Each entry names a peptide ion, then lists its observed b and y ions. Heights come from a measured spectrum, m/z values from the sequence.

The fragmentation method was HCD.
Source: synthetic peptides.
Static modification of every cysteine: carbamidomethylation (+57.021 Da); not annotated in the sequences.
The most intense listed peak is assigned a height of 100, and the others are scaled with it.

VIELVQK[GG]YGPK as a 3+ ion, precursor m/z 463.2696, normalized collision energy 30
147.113 = 8 = y1; 213.160 = 60 = b2; 244.166 = 40 = y2; 301.187 = 67 = y3; 342.202 = 39 = b3
417.727 = 10 = y6++; 455.286 = 20 = b4; 464.250 = 75 = y4; 467.261 = 32 = y7++; 523.803 = 20 = y8++
554.355 = 4 = b5; 588.325 = 19 = y9++; 621.348 = 3 = b10++; 644.867 = 13 = y10++; 706.388 = 77 = y5
834.447 = 100 = y6; 933.515 = 72 = y7; 1046.599 = 28 = y8; 1175.642 = 6 = y9

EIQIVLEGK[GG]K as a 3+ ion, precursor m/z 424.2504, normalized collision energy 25
147.113 = 2 = y1; 195.129 = 1 = y2++; 223.640 = 5 = y3++; 243.134 = 19 = b2; 288.161 = 2 = y4++
344.703 = 29 = y5++; 371.193 = 22 = b3; 389.251 = 14 = y2; 394.237 = 17 = y6++; 446.272 = 57 = y3
450.779 = 8 = y7++; 484.277 = 21 = b4; 514.809 = 6 = y8++; 575.315 = 89 = y4; 583.345 = 11 = b5
688.399 = 100 = y5; 696.429 = 2 = b6; 787.467 = 30 = y6; 900.551 = 2 = y7

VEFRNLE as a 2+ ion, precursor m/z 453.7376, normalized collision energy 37
148.060 = 13 = y1; 229.118 = 14 = b2; 261.145 = 3 = y2; 375.187 = 1 = y3; 531.289 = 14 = y4
532.288 = 11 = b4; 646.331 = 17 = b5; 678.357 = 100 = y5; 759.415 = 2 = b6; 807.400 = 63 = y6

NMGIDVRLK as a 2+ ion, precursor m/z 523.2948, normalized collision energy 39
147.113 = 5 = y1; 246.091 = 33 = b2; 260.197 = 4 = y2; 303.112 = 13 = b3; 372.242 = 2 = y6++
400.753 = 6 = y7++; 416.298 = 9 = y3; 466.273 = 4 = y8++; 515.366 = 100 = y4; 630.393 = 40 = y5
743.477 = 13 = y6; 786.393 = 1 = b7; 800.499 = 94 = y7; 931.539 = 7 = y8

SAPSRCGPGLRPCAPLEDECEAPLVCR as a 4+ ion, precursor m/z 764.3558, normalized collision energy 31
159.076 = 3 = b2; 175.119 = 4 = y1; 322.681 = 21 = y5++; 335.150 = 10 = y2; 358.200 = 3 = y6++
434.218 = 10 = y3; 489.903 = 2 = b14+++; 502.736 = 3 = y8++; 547.302 = 8 = y4; 570.291 = 5 = b11++
641.305 = 2 = b18+++; 644.355 = 100 = y5; 698.832 = 2 = b13++; 715.392 = 28 = y6; 734.351 = 26 = b14++
839.419 = 25 = b16++; 844.435 = 19 = y7; 903.941 = 37 = b17++; 961.454 = 45 = b18++; 1004.465 = 11 = y8
1025.975 = 39 = b19++; 1093.014 = 2 = y18++; 1105.991 = 5 = b20++; 1170.512 = 10 = b21++; 1206.031 = 9 = b22++

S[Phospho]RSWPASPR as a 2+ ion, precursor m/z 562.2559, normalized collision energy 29
175.119 = 14 = y1; 272.172 = 12 = y2; 324.107 = 8 = b2; 359.204 = 6 = y3; 478.757 = 100 = y8++
527.294 = 57 = y5; 597.218 = 8 = b4; 713.373 = 21 = y6; 800.405 = 52 = y7; 852.340 = 5 = b7

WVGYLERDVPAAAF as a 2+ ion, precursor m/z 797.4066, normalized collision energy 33
166.086 = 92 = y1; 237.123 = 51 = y2; 286.155 = 48 = b2; 308.160 = 9 = y3; 343.176 = 22 = b3
476.250 = 46 = y5; 510.251 = 11 = b8++; 559.785 = 7 = b9++; 608.311 = 5 = b10++; 619.324 = 6 = b5
643.830 = 8 = b11++; 679.349 = 4 = b12++; 846.447 = 10 = y8; 904.468 = 6 = b7; 975.489 = 17 = y9
1019.495 = 69 = b8; 1088.573 = 22 = y10; 1118.563 = 63 = b9; 1251.637 = 9 = y11; 1286.653 = 19 = b11
1308.658 = 100 = y12; 1357.690 = 24 = b12; 1407.727 = 10 = y13; 1428.727 = 6 = b13